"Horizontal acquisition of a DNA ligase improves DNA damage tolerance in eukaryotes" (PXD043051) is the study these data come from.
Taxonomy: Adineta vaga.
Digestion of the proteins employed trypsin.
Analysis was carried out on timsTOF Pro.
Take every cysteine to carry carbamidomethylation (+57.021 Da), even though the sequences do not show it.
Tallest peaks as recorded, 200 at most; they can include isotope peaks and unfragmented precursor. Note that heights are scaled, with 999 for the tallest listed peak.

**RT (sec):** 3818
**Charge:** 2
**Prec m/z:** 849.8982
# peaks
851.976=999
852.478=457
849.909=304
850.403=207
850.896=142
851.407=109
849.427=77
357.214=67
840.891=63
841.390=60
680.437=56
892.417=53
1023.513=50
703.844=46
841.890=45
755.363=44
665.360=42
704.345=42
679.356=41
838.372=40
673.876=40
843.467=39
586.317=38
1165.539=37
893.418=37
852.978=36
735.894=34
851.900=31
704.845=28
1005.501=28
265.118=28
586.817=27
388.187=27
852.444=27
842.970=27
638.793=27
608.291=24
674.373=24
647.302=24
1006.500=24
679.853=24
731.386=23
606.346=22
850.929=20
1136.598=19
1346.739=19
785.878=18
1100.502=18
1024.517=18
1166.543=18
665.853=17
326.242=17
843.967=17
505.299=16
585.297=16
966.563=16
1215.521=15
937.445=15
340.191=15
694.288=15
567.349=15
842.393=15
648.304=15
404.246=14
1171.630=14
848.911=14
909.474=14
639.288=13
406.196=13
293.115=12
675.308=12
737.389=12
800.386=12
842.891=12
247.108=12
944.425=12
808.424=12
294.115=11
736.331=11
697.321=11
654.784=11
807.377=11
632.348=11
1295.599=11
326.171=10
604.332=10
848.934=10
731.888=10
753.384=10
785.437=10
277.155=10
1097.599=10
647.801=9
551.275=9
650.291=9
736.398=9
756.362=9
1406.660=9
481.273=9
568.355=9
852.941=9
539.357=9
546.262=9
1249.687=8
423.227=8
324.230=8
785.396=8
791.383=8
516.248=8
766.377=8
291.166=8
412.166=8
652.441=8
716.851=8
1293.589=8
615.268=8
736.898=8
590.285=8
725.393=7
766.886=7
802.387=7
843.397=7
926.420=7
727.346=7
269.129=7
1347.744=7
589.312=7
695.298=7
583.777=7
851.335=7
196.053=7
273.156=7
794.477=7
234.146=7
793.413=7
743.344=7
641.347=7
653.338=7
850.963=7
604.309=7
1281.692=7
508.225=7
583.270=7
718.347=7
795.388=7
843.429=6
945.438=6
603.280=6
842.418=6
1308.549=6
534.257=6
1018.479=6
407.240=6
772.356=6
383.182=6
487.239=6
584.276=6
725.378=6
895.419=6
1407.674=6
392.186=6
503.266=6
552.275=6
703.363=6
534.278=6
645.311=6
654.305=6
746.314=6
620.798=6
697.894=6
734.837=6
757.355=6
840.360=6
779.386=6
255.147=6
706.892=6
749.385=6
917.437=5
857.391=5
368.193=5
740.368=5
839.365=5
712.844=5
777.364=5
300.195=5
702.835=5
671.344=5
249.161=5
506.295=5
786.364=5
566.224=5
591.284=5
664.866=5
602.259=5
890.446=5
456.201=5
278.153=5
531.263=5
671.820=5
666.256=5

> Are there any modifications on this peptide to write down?
No reportable modification.

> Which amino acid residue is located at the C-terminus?
Residue: lysine (K).

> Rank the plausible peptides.
EYLQCLHFGCLMK [99%]

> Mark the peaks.
265.118 (a2), 278.153 (y2), 293.115 (b2), 388.187 (b3-H2O), 406.196 (b3), 516.248 (b4-H2O), 534.257 (b4), 546.262 (b8++), 551.275 (y4), 552.275 (y4 M+1), 583.270 (y9++), 608.291 (y5), 638.793 (y10-NH3++), 647.302 (y10++), 647.801 (y10++ M+1), 648.304 (y10++ M+2), 654.784 (b10++), 694.288 (b5), 695.298 (b5 M+1), 703.844 (y11++), 704.345 (y11++ M+1), 704.845 (y11++ M+2), 755.363 (y6), 756.362 (y6 M+1), 807.377 (b6), 840.891 (precursor-H2O++), 841.390 (precursor-H2O++ M+1), 841.890 (precursor-H2O++ M+2), 842.393 (precursor-H2O++ M+3), 892.417 (y7), 893.418 (y7 M+1), 926.420 (b7-H2O), 944.425 (b7), 1005.501 (y8), 1006.500 (y8 M+1), 1165.539 (y9), 1166.543 (y9 M+1), 1293.589 (y10), 1308.549 (b10), 1406.660 (y11), 1407.674 (y11 M+1)